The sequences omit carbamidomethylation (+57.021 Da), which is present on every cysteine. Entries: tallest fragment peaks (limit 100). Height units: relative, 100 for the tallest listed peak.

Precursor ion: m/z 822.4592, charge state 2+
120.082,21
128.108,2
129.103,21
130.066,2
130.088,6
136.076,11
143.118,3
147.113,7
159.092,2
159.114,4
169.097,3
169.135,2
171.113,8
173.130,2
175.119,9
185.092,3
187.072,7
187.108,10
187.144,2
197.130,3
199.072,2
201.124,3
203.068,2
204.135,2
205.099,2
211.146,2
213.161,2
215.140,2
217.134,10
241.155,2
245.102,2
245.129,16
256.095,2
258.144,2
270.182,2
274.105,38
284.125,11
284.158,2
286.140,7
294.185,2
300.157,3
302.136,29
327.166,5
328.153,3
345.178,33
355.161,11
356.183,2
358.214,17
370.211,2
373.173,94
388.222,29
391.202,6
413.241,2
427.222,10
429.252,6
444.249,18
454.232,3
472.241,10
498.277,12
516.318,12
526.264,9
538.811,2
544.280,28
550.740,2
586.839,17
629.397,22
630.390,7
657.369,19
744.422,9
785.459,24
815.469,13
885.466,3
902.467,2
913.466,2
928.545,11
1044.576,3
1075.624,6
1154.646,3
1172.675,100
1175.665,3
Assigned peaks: [(147.113, "y1 +K"), (204.135, "y2 +G"), (388.222, "y4 +PS"), (516.318, "y5 +K"), (629.397, "y6 +L"), (744.422, "y7 +D"), (815.469, "y8 +A"), (928.545, "y9 +L"), (1075.624, "y10 +F"), (1172.675, "y11 +P"), (586.839, "y11^2"), (187.108, "b2 +VS"), (302.136, "b3 +D"), (373.173, "b4 +A"), (472.241, "b5 +V"), (129.103, "y1-18"), (130.088, "y1-17"), (370.211, "y4-18"), (1154.646, "y11-18"), (169.097, "b2-18"), (284.125, "b3-18"), (355.161, "b4-18"), (454.232, "b5-18"), (159.114, "a2"), (345.178, "a4"), (444.249, "a5"), (143.118, "int AV-28"), (169.135, "int VP-28"), (171.113, "int AV"), (185.092, "int PS"), (187.072, "int DA"), (197.130, "int VP"), (203.068, "int SD"), (217.134, "int PF-28"), (245.129, "int PF"), (256.095, "int SDA-18"), (274.105, "int SDA"), (286.140, "int DAV"), (300.157, "int LAD"), (358.214, "int PFL"), (413.241, "int LADL"), (429.252, "int PFLA"), (544.280, "int PFLAD"), (120.082, "imm. F")]
Peptide call: VSDAVPFLADLKPSGK (confident, 99%)
Molecular formula: C75H122N18O23; Calculated mass: 1642.8930 Da; Explained intensity: 80%; Bond coverage: 13 of 15; Observed mass: 1642.904 Da

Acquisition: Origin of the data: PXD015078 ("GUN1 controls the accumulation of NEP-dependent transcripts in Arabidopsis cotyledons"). The material is from Arabidopsis thaliana. Sample details: strain: Col-0; genotype: wild type; material: seedlings (cotyledons); treatment: none (no lincomycin); time: 6 days after sowing; extract: soluble protein fraction. The digest was prepared with trypsin. The instrument used was Q Exactive.